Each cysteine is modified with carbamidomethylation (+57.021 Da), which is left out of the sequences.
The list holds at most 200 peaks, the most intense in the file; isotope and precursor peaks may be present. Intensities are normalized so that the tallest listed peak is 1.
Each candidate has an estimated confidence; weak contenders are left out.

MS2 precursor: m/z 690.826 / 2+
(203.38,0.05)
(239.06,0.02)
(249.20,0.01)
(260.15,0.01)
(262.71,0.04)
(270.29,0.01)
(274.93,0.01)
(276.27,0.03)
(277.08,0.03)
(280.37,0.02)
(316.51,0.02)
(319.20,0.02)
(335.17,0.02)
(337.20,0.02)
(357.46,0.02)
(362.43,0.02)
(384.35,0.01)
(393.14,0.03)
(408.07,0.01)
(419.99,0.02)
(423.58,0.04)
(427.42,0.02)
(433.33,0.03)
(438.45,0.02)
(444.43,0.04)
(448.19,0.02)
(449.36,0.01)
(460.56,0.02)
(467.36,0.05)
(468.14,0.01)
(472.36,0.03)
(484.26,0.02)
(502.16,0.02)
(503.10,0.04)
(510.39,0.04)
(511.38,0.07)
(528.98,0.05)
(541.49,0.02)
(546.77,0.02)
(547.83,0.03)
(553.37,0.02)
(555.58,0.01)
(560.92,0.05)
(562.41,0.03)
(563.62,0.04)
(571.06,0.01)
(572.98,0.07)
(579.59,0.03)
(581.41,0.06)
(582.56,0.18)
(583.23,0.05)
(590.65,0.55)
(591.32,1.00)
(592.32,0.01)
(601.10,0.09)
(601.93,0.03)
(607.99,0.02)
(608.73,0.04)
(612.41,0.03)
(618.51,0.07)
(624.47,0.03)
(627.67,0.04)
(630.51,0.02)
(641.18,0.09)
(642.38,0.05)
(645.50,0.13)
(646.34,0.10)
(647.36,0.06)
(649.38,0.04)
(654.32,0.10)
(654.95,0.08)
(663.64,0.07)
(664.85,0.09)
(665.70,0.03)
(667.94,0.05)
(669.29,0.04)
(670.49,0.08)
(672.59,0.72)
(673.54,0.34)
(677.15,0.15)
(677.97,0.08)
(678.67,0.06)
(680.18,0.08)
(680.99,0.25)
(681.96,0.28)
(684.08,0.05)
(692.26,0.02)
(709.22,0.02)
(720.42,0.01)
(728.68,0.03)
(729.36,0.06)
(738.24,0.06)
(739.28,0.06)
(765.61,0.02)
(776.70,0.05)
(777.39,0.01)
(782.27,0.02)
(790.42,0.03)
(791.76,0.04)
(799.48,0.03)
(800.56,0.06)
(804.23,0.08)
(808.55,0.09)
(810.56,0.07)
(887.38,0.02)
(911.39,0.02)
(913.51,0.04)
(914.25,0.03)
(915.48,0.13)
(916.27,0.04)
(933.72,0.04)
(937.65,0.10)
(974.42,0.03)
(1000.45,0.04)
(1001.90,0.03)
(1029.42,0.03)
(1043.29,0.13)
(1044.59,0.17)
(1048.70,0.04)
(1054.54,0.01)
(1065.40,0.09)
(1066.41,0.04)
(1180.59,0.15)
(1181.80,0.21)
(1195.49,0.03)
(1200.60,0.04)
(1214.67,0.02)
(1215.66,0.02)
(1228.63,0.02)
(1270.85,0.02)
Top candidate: AQHEDQVEQYK(+6)
How sure: 99%
Molecular formula: C52[13C]6H87N17O22 | Bonds covered: 8 of 10 | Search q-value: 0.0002 | Protein match: Prelamin-A/C (Lmna, P48678) | Species: Mus musculus
What each peak is: y3 = 444.43; b5 = 581.41; y9-H2O 2+ = 582.56; y9 2+ = 591.32; y5 = 672.59; y5 13C = 673.54; parent-H2O 2+ = 681.96; b7-H2O = 790.42; y6 = 800.56; b7 = 808.55; y7 = 915.48; b8 = 937.65; y8 = 1044.59; b9-NH3 = 1048.70; b9 = 1065.40; b9 13C = 1066.41; y9 = 1181.80

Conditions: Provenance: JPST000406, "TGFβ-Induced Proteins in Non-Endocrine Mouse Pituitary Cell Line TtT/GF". The sample was sourced from Mus musculus. The sample: strain: TtT/GF; material: cultured cells; silac mix: vehicle (light) and TGFβ (heavy); fraction: fraction 5. The digesting enzyme was trypsin. Data were collected on LTQ Orbitrap. Low-resolution MS/MS; allow 0.5 m/z on fragment masses.